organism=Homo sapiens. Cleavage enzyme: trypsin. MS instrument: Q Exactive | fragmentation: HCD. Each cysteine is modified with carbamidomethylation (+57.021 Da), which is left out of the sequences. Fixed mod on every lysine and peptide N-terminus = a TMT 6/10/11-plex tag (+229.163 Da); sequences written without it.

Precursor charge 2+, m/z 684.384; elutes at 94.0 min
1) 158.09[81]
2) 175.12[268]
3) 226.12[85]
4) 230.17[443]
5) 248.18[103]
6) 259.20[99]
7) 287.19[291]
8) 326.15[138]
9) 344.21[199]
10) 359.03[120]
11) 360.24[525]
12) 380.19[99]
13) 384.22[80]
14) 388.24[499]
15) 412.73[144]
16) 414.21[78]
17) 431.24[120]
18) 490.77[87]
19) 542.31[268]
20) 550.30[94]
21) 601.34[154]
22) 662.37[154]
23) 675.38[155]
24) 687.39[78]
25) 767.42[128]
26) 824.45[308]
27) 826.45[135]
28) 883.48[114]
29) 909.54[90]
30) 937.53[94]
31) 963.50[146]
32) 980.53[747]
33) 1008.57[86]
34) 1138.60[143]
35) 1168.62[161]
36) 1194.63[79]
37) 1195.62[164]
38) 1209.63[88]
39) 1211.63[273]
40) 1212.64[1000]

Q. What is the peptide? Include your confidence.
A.
- GTPGPQGIAGQR [99%]

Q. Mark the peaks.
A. {"y1-17": 158.09, "y1": 175.12, "int(PQ)": 226.12, "whole tag": 230.17, "a1": 259.20, "b1": 287.19, "a2": 360.24, "int(PGPQ)": 380.19, "b2": 388.24, "y4-17": 414.21, "y4": 431.24, "y10(2+)": 490.77, "b4": 542.31, "int(PGPQGI)": 550.30, "y6": 601.34, "precursor-18(2+)": 675.38, "b6": 767.42, "b7": 824.45, "y8": 826.45, "y9": 883.48, "a8": 909.54, "b8": 937.53, "y10-17": 963.50, "y10": 980.53, "b9": 1008.57}